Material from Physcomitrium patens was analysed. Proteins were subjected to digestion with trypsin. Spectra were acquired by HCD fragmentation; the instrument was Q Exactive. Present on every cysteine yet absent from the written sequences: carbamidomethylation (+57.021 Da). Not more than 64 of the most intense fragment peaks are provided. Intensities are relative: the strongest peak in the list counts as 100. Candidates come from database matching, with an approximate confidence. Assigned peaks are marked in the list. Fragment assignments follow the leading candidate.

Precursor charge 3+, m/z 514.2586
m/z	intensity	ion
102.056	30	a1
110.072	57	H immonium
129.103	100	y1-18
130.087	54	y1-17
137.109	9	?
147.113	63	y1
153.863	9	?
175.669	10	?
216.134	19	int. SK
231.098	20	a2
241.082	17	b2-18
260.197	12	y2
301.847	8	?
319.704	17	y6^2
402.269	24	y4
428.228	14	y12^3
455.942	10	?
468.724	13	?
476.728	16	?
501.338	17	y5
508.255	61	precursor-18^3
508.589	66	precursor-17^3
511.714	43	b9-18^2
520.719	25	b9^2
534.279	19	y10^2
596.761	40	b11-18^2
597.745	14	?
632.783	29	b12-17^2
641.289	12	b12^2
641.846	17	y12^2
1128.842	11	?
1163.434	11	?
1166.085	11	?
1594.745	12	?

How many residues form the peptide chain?
Its length is 14 residues.

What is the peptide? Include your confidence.
  EESKGNEEHVAAIK (very high)